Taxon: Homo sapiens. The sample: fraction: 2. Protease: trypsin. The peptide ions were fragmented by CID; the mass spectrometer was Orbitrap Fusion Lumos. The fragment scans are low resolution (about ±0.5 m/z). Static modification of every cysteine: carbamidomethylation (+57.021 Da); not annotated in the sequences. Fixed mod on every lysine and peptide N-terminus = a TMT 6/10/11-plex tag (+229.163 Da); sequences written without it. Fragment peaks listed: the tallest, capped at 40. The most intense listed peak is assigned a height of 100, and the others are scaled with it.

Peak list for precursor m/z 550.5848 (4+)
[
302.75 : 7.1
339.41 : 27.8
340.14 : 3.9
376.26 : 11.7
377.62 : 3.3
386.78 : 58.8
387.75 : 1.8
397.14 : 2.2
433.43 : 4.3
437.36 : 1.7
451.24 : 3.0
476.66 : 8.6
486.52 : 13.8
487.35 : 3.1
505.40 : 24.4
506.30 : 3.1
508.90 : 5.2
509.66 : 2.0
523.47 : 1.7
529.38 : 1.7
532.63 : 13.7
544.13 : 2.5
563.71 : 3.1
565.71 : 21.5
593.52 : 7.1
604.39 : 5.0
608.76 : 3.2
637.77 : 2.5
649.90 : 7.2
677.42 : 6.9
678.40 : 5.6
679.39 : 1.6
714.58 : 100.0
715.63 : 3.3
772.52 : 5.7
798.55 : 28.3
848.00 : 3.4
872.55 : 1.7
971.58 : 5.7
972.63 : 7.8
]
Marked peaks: y3²⁺ at 302.75, y1 at 376.26, y5²⁺ at 386.78, y6²⁺ at 451.24, y2 at 505.40, y2 M+1 at 506.30, b6²⁺ at 593.52, y3 at 604.39, b7²⁺ at 649.90, b8²⁺ at 714.58, y5 at 772.52, b10²⁺ at 798.55, b11²⁺ at 848.00
Rank 1: KVIEEQLEPAVEK
Posterior probability: 99%
Calculated mass: 2198.3131 Da | Cleavages seen: 6 of 12 | Protein match: Leucine-rich PPR motif-containing protein, mitochondrial (LRPPRC, P42704) | Location: 1224-1236 | Precursor neutral mass: 2198.310 Da